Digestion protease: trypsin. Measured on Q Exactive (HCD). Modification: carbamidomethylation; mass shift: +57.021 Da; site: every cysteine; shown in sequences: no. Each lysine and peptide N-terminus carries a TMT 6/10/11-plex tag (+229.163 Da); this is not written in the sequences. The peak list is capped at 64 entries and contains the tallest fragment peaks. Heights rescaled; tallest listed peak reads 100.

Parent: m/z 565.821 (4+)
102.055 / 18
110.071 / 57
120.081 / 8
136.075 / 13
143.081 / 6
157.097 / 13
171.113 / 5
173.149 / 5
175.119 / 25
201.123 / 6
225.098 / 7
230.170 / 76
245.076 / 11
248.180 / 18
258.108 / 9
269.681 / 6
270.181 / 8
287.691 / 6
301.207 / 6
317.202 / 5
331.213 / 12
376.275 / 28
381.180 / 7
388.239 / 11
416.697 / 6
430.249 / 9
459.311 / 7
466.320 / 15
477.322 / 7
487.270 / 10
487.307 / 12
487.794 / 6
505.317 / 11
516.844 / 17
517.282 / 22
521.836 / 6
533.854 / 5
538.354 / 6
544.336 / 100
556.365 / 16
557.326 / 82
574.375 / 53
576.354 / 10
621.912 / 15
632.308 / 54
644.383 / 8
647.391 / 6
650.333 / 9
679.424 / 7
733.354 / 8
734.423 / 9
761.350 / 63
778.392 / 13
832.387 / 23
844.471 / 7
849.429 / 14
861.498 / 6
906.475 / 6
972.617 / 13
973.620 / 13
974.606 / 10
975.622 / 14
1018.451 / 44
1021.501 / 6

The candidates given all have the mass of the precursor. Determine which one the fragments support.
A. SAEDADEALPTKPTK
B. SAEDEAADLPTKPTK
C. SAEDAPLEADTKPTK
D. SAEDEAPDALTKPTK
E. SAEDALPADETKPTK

Selected: B, SAEDEAADLPTKPTK. The b and y ion matches total 12 for A, 15 for B, 10 for C, 12 for D and 10 for E.

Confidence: very high
Identified fragments: 376.275 [y1], 477.322 [y2], 574.375 [y3], 287.691 [y3²⁺], 466.320 [y4²⁺], 516.844 [y5²⁺], 621.912 [y7²⁺], 679.424 [y8²⁺], 317.202 [b1], 388.239 [b2], 517.282 [b3], 632.308 [b4], 761.350 [b5], 832.387 [b6], 1018.451 [b8], 459.311 [y2-H2O], 556.365 [y3-H2O], 733.354 [a5], 258.108 [internal-AAD], 102.055 [immonium E], 230.170 [cleaved tag]